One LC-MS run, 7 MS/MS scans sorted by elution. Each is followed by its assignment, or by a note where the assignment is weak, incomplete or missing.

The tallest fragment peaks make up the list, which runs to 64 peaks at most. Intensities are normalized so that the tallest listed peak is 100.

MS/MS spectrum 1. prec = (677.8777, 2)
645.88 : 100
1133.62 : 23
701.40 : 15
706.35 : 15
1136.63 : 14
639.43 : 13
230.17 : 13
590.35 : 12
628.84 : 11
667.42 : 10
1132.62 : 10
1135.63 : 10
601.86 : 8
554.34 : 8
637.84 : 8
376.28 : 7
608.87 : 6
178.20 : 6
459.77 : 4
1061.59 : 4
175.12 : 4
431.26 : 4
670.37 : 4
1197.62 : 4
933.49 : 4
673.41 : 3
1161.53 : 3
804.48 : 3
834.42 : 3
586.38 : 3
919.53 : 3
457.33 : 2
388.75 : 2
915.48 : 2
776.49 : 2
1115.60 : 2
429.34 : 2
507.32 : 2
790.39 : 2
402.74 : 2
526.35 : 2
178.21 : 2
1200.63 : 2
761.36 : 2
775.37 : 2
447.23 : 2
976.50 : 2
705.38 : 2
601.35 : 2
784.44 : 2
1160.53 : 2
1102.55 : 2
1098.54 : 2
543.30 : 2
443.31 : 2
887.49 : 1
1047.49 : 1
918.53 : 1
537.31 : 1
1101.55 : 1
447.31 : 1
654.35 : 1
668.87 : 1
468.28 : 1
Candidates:
  K(tmt)VEDM(ox)MK(tmt) - 0.60
  something else - 0.40
Peak identities:
645.88 : 100 = precursor-CH4SO++
1133.62 : 23 = ?
701.40 : 15 = b4
706.35 : 15 = ?
1136.63 : 14 = ?
639.43 : 13 = ?
230.17 : 13 = tag ion
590.35 : 12 = y3-CH4SO
628.84 : 11 = ?
667.42 : 10 = ?
1132.62 : 10 = ?
1135.63 : 10 = ?
601.86 : 8 = ?
554.34 : 8 = ?
637.84 : 8 = ?
376.28 : 7 = y1
608.87 : 6 = ?
178.20 : 6 = ?
459.77 : 4 = ?
1061.59 : 4 = ?
175.12 : 4 = ?
431.26 : 4 = ?
670.37 : 4 = ?
1197.62 : 4 = ?
933.49 : 4 = y6-CH4SO
673.41 : 3 = a4
1161.53 : 3 = ?
804.48 : 3 = ?
834.42 : 3 = y5-CH4SO
586.38 : 3 = b3
919.53 : 3 = ?
457.33 : 2 = b2
388.75 : 2 = ?
915.48 : 2 = b6-CH4SO
776.49 : 2 = ?
1115.60 : 2 = ?
429.34 : 2 = a2
507.32 : 2 = y2
790.39 : 2 = ?
402.74 : 2 = ?
526.35 : 2 = ?
178.21 : 2 = ?
1200.63 : 2 = ?
761.36 : 2 = ?
775.37 : 2 = ?
447.23 : 2 = ?
976.50 : 2 = ?
705.38 : 2 = y4-CH4SO
601.35 : 2 = ?
784.44 : 2 = b5-CH4SO
1160.53 : 2 = ?
1102.55 : 2 = ?
1098.54 : 2 = ?
543.30 : 2 = ?
443.31 : 2 = ?
887.49 : 1 = ?
1047.49 : 1 = ?
918.53 : 1 = ?
537.31 : 1 = ?
1101.55 : 1 = ?
447.31 : 1 = ?
654.35 : 1 = y3
668.87 : 1 = precursor-H2O++
468.28 : 1 = ?

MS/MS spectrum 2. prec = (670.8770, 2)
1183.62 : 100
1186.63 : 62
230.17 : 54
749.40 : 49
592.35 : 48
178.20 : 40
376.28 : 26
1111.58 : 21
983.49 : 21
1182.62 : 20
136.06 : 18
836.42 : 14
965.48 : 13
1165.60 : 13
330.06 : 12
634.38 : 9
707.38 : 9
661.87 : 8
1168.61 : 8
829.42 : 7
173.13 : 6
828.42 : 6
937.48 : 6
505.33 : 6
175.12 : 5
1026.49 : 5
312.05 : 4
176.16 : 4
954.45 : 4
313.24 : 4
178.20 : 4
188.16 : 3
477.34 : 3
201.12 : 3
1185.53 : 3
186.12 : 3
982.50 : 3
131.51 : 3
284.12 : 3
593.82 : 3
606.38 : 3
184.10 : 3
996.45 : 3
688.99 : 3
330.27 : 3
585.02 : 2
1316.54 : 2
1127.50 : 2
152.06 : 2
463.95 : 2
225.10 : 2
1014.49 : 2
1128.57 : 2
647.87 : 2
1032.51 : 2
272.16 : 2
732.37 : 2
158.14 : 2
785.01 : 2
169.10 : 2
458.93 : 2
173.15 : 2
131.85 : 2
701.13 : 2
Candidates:
  K(tmt)FEDSEK(tmt) - 0.45
  (tmt)-KFEDSEK(tmt) - 0.35
  something else - 0.20
These differ only in where the modification sits.
Peak identities, assuming the first:
1183.62 : 100 = ?
1186.63 : 62 = ?
230.17 : 54 = tag ion
749.40 : 49 = b4
592.35 : 48 = y3
178.20 : 40 = ?
376.28 : 26 = y1
1111.58 : 21 = ?
983.49 : 21 = y6
1182.62 : 20 = ?
136.06 : 18 = ?
836.42 : 14 = ?
965.48 : 13 = b6
1165.60 : 13 = ?
330.06 : 12 = ?
634.38 : 9 = b3
707.38 : 9 = y4
661.87 : 8 = precursor-H2O++
1168.61 : 8 = ?
829.42 : 7 = ?
173.13 : 6 = ?
828.42 : 6 = ?
937.48 : 6 = a6
505.33 : 6 = b2
175.12 : 5 = ?
1026.49 : 5 = ?
312.05 : 4 = ?
176.16 : 4 = ?
954.45 : 4 = ?
313.24 : 4 = ?
178.20 : 4 = ?
188.16 : 3 = ?
477.34 : 3 = a2
201.12 : 3 = ?
1185.53 : 3 = ?
186.12 : 3 = ?
982.50 : 3 = ?
131.51 : 3 = ?
284.12 : 3 = ?
593.82 : 3 = ?
606.38 : 3 = a3
184.10 : 3 = ?
996.45 : 3 = ?
688.99 : 3 = ?
330.27 : 3 = a1
585.02 : 2 = ?
1316.54 : 2 = ?
1127.50 : 2 = ?
152.06 : 2 = ?
463.95 : 2 = ?
225.10 : 2 = ?
1014.49 : 2 = ?
1128.57 : 2 = ?
647.87 : 2 = ?
1032.51 : 2 = ?
272.16 : 2 = ?
732.37 : 2 = b4-NH3
158.14 : 2 = ?
785.01 : 2 = ?
169.10 : 2 = ?
458.93 : 2 = ?
173.15 : 2 = ?
131.85 : 2 = ?
701.13 : 2 = ?

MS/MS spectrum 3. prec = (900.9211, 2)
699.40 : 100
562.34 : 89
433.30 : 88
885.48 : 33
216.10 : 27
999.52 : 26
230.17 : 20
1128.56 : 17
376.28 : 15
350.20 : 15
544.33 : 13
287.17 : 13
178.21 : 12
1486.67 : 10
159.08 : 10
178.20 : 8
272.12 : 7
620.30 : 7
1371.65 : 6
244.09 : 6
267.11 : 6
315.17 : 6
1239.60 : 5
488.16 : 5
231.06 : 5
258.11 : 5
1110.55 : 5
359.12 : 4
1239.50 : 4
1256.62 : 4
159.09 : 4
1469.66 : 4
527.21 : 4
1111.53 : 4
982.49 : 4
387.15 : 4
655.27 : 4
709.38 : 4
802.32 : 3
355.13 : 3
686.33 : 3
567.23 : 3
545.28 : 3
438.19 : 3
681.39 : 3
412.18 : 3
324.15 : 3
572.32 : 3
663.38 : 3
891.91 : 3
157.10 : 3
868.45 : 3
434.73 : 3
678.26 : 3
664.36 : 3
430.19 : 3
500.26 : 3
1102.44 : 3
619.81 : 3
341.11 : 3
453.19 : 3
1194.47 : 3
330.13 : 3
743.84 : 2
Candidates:
  SAGVDDQENWHEGK(tmt) - 0.99
Modified residues: a TMT 6/10/11-plex tag on K14
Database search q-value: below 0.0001
Protein match: Cytosol aminopeptidase (Lap3, Q9CPY7)
Protein's organism: Mus musculus
Peak identities:
699.40 : 100 = y4
562.34 : 89 = y3
433.30 : 88 = y2
885.48 : 33 = y5
216.10 : 27 = b3
999.52 : 26 = y6
230.17 : 20 = tag ion
1128.56 : 17 = y7
376.28 : 15 = y1
350.20 : 15 = ?
544.33 : 13 = y3-H2O
287.17 : 13 = a4
178.21 : 12 = ?
1486.67 : 10 = y10
159.08 : 10 = b2
178.20 : 8 = ?
272.12 : 7 = int. GVD
620.30 : 7 = y8-NH3++
1371.65 : 6 = y9
244.09 : 6 = int. DQ
267.11 : 6 = int. HE
315.17 : 6 = b4
1239.60 : 5 = y8-NH3
488.16 : 5 = int. DDQE
231.06 : 5 = int. DD
258.11 : 5 = int. QE
1110.55 : 5 = y7-H2O
359.12 : 4 = int. DDQ
1239.50 : 4 = b11
1256.62 : 4 = y8
159.09 : 4 = W immonium
1469.66 : 4 = y10-NH3
527.21 : 4 = b6-H2O
1111.53 : 4 = y7-NH3
982.49 : 4 = y6-NH3
387.15 : 4 = int. GVDD
655.27 : 4 = b7-H2O
709.38 : 4 = ?
802.32 : 3 = b8
355.13 : 3 = ?
686.33 : 3 = y9++
567.23 : 3 = int. ENWH
545.28 : 3 = ?
438.19 : 3 = int. NWH
681.39 : 3 = y4-H2O
412.18 : 3 = b5-H2O
324.15 : 3 = int. WH
572.32 : 3 = ?
663.38 : 3 = ?
891.91 : 3 = precursor-H2O++
157.10 : 3 = int. GV
868.45 : 3 = y5-NH3
434.73 : 3 = ?
678.26 : 3 = ?
664.36 : 3 = ?
430.19 : 3 = b5
500.26 : 3 = ?
1102.44 : 3 = b10
619.81 : 3 = y8-H2O++
341.11 : 3 = ?
453.19 : 3 = int. WHE
1194.47 : 3 = ?
330.13 : 3 = int. VDD
743.84 : 2 = y10++

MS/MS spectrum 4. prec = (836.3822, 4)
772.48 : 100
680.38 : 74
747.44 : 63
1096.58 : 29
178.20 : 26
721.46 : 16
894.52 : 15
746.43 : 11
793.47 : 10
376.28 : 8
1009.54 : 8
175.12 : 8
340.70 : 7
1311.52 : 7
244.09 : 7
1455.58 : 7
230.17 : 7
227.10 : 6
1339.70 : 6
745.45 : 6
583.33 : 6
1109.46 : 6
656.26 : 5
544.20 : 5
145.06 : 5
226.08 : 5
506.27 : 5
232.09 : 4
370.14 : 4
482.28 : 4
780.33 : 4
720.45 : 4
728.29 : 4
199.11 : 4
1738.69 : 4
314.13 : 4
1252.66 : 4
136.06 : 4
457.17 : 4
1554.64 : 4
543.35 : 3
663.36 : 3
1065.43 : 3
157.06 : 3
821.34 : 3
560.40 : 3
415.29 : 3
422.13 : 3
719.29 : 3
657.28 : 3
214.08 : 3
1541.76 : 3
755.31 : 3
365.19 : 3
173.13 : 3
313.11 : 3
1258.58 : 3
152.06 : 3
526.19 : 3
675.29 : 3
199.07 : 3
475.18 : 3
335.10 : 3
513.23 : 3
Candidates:
  SGSSSSSIPESQSNHSNQSDSGVSDTLPTGHIR - 0.90
Modified residues: none
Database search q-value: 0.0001
Protein match: Ras association (RalGDS/AF-6) and pleckstrin homology domains 1 (Raph1, F2Z3U3)
Protein's organism: Mus musculus
Peak identities:
772.48 : 100 = ?
680.38 : 74 = y6
747.44 : 63 = ?
1096.58 : 29 = y10
178.20 : 26 = ?
721.46 : 16 = ?
894.52 : 15 = y8
746.43 : 11 = ?
793.47 : 10 = y7
376.28 : 8 = ?
1009.54 : 8 = y9
175.12 : 8 = y1
340.70 : 7 = y6++
1311.52 : 7 = ?
244.09 : 7 = ?
1455.58 : 7 = ?
230.17 : 7 = ?
227.10 : 6 = ?
1339.70 : 6 = y13
745.45 : 6 = ?
583.33 : 6 = y5
1109.46 : 6 = ?
656.26 : 5 = ?
544.20 : 5 = ?
145.06 : 5 = b2
226.08 : 5 = ?
506.27 : 5 = int. PTGHI
232.09 : 4 = b3
370.14 : 4 = ?
482.28 : 4 = y4
780.33 : 4 = b16++
720.45 : 4 = ?
728.29 : 4 = ?
199.11 : 4 = ?
1738.69 : 4 = ?
314.13 : 4 = int. PES
1252.66 : 4 = y12
136.06 : 4 = ?
457.17 : 4 = ?
1554.64 : 4 = ?
543.35 : 3 = ?
663.36 : 3 = y6-NH3
1065.43 : 3 = b22-H2O++
157.06 : 3 = ?
821.34 : 3 = ?
560.40 : 3 = ?
415.29 : 3 = ?
422.13 : 3 = ?
719.29 : 3 = ?
657.28 : 3 = ?
214.08 : 3 = b3-H2O
1541.76 : 3 = y15
755.31 : 3 = ?
365.19 : 3 = ?
173.13 : 3 = ?
313.11 : 3 = ?
1258.58 : 3 = ?
152.06 : 3 = ?
526.19 : 3 = ?
675.29 : 3 = b8-H2O
199.07 : 3 = ?
475.18 : 3 = b6-H2O
335.10 : 3 = ?
513.23 : 3 = ?

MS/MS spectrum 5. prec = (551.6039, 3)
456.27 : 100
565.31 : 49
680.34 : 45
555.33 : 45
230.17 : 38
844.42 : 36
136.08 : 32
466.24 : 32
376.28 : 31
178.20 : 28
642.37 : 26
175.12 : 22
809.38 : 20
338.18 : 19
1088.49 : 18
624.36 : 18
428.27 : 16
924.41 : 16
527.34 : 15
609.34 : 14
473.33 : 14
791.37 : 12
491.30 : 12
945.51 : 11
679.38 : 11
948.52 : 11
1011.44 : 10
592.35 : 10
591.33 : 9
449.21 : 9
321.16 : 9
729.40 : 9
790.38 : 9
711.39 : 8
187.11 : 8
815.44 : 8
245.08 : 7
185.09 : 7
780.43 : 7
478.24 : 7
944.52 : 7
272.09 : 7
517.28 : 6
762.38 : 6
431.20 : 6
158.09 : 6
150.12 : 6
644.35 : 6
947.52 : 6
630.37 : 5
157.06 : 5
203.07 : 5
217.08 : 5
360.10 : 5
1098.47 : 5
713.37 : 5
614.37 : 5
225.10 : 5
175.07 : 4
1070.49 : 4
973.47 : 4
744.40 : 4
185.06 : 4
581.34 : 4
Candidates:
  (tmt)-PEVSSDEDVQYR - 0.99
Modified residues: a TMT 6/10/11-plex tag on the N-terminus
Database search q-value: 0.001
Protein match: Trifunctional enzyme subunit alpha, mitochondrial (Hadha, Q8BMS1)
Protein's organism: Mus musculus
Peak identities:
456.27 : 100 = b2
565.31 : 49 = y4
680.34 : 45 = y5
555.33 : 45 = b3
230.17 : 38 = tag ion
844.42 : 36 = b6
136.08 : 32 = Y immonium
466.24 : 32 = y3
376.28 : 31 = ?
178.20 : 28 = ?
642.37 : 26 = b4
175.12 : 22 = y1
809.38 : 20 = y6
338.18 : 19 = y2
1088.49 : 18 = b8
624.36 : 18 = b4-H2O
428.27 : 16 = a2
924.41 : 16 = y7
527.34 : 15 = a3
609.34 : 14 = ?
473.33 : 14 = ?
791.37 : 12 = y6-H2O
491.30 : 12 = ?
945.51 : 11 = ?
679.38 : 11 = ?
948.52 : 11 = ?
1011.44 : 10 = y8
592.35 : 10 = ?
591.33 : 9 = ?
449.21 : 9 = y3-NH3
321.16 : 9 = y2-NH3
729.40 : 9 = b5
790.38 : 9 = ?
711.39 : 8 = b5-H2O
187.11 : 8 = int. VS
815.44 : 8 = ?
245.08 : 7 = int. DE
185.09 : 7 = ?
780.43 : 7 = ?
478.24 : 7 = ?
944.52 : 7 = ?
272.09 : 7 = ?
517.28 : 6 = ?
762.38 : 6 = ?
431.20 : 6 = ?
158.09 : 6 = y1-NH3
150.12 : 6 = ?
644.35 : 6 = ?
947.52 : 6 = ?
630.37 : 5 = ?
157.06 : 5 = int. SS-H2O
203.07 : 5 = int. SD
217.08 : 5 = int. DE-CO
360.10 : 5 = int. DED
1098.47 : 5 = y9
713.37 : 5 = ?
614.37 : 5 = a4
225.10 : 5 = ?
175.07 : 4 = int. SS
1070.49 : 4 = b8-H2O
973.47 : 4 = b7
744.40 : 4 = ?
185.06 : 4 = int. SD-H2O
581.34 : 4 = ?

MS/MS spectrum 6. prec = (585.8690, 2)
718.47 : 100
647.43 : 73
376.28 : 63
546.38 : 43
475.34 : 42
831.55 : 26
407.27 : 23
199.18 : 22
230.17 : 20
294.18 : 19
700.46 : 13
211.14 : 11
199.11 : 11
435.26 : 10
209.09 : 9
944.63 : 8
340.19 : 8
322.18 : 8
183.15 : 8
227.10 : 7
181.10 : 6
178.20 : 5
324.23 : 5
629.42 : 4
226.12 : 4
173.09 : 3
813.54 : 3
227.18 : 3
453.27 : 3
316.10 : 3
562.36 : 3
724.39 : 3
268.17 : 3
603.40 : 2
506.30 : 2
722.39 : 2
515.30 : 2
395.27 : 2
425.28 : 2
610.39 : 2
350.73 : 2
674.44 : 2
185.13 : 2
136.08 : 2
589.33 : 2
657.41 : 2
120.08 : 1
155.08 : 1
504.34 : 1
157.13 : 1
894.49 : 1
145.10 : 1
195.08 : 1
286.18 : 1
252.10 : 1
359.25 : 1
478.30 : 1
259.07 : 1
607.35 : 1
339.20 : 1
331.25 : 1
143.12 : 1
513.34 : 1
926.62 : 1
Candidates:
  EPLIATAVK(tmt) - 0.99
Modified residues: a TMT 6/10/11-plex tag on K9
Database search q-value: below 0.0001
Protein match: Peroxisomal membrane protein PEX14 (Pex14, Q9R0A0)
Protein's organism: Mus musculus
Peak identities:
718.47 : 100 = y5
647.43 : 73 = y4
376.28 : 63 = y1
546.38 : 43 = y3
475.34 : 42 = y2
831.55 : 26 = y6
407.27 : 23 = ?
199.18 : 22 = int. LI-CO
230.17 : 20 = tag ion
294.18 : 19 = ?
700.46 : 13 = y5-H2O
211.14 : 11 = int. PL
199.11 : 11 = a2
435.26 : 10 = b4-H2O
209.09 : 9 = b2-H2O
944.63 : 8 = y7
340.19 : 8 = b3
322.18 : 8 = b3-H2O
183.15 : 8 = int. PL-CO
227.10 : 7 = b2
181.10 : 6 = ?
178.20 : 5 = ?
324.23 : 5 = int. PLI
629.42 : 4 = y4-H2O
226.12 : 4 = ?
173.09 : 3 = int. AT
813.54 : 3 = y6-H2O
227.18 : 3 = int. LI
453.27 : 3 = b4
316.10 : 3 = ?
562.36 : 3 = ?
724.39 : 3 = ?
268.17 : 3 = int. IAT-H2O
603.40 : 2 = ?
506.30 : 2 = b5-H2O
722.39 : 2 = ?
515.30 : 2 = ?
395.27 : 2 = int. PLIA
425.28 : 2 = a4
610.39 : 2 = ?
350.73 : 2 = y5-H2O++
674.44 : 2 = ?
185.13 : 2 = int. IA
136.08 : 2 = ?
589.33 : 2 = ?
657.41 : 2 = ?
120.08 : 1 = ?
155.08 : 1 = int. AT-H2O
504.34 : 1 = ?
157.13 : 1 = int. IA-CO
894.49 : 1 = ?
145.10 : 1 = int. AT-CO
195.08 : 1 = ?
286.18 : 1 = int. IAT
252.10 : 1 = ?
359.25 : 1 = y1-NH3
478.30 : 1 = ?
259.07 : 1 = ?
607.35 : 1 = b6-H2O
339.20 : 1 = ?
331.25 : 1 = ?
143.12 : 1 = ?
513.34 : 1 = ?
926.62 : 1 = y7-H2O

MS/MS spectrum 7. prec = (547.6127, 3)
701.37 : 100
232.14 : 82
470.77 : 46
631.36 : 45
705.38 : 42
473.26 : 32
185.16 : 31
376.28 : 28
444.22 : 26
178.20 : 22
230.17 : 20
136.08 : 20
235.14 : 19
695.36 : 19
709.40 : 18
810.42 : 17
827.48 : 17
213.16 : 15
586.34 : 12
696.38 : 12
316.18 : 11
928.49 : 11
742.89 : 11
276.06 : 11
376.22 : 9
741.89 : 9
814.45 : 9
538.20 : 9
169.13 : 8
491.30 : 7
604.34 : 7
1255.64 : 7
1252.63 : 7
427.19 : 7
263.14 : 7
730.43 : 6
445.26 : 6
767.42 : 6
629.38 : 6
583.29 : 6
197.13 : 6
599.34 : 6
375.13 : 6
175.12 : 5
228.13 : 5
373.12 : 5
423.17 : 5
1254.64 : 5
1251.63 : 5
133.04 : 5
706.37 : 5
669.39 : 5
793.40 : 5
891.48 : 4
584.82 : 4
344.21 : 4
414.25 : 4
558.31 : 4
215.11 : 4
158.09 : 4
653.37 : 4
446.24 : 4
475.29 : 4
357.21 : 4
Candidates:
  LVYVC(cam)DPVM(ox)GDK(tmt) - 0.85
  something else - 0.15
Modified residues: carbamidomethylation on C5, oxidation on M9 and a TMT 6/10/11-plex tag on K12
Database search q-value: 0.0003
Protein match: Pyridoxal kinase (Pdxk, Q8K183)
Protein's organism: Mus musculus
Peak identities:
701.37 : 100 = ?
232.14 : 82 = ?
470.77 : 46 = ?
631.36 : 45 = y4-CH4SO
705.38 : 42 = ?
473.26 : 32 = ?
185.16 : 31 = a2
376.28 : 28 = y1
444.22 : 26 = ?
178.20 : 22 = ?
230.17 : 20 = tag ion
136.08 : 20 = Y immonium
235.14 : 19 = ?
695.36 : 19 = y4
709.40 : 18 = ?
810.42 : 17 = ?
827.48 : 17 = y6-CH4SO
213.16 : 15 = b2
586.34 : 12 = ?
696.38 : 12 = ?
316.18 : 11 = ?
928.49 : 11 = ?
742.89 : 11 = ?
276.06 : 11 = ?
376.22 : 9 = b3
741.89 : 9 = ?
814.45 : 9 = ?
538.20 : 9 = ?
169.13 : 8 = ?
491.30 : 7 = y2
604.34 : 7 = ?
1255.64 : 7 = ?
1252.63 : 7 = ?
427.19 : 7 = ?
263.14 : 7 = ?
730.43 : 6 = y5-CH4SO
445.26 : 6 = ?
767.42 : 6 = ?
629.38 : 6 = ?
583.29 : 6 = ?
197.13 : 6 = ?
599.34 : 6 = ?
375.13 : 6 = ?
175.12 : 5 = ?
228.13 : 5 = ?
373.12 : 5 = ?
423.17 : 5 = ?
1254.64 : 5 = ?
1251.63 : 5 = ?
133.04 : 5 = C(cam) immonium
706.37 : 5 = ?
669.39 : 5 = ?
793.40 : 5 = ?
891.48 : 4 = y6
584.82 : 4 = ?
344.21 : 4 = ?
414.25 : 4 = y6-CH4SO++
558.31 : 4 = ?
215.11 : 4 = ?
158.09 : 4 = ?
653.37 : 4 = ?
446.24 : 4 = y6++
475.29 : 4 = b4
357.21 : 4 = ?

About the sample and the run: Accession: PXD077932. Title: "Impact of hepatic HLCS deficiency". Sample species: Mus musculus. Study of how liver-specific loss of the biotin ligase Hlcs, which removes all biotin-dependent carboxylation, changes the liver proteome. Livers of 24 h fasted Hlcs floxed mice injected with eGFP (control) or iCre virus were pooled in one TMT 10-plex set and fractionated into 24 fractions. Proteolysis: trypsin. The fragmentation method was HCD, and the measurements were made on Orbitrap Fusion Lumos.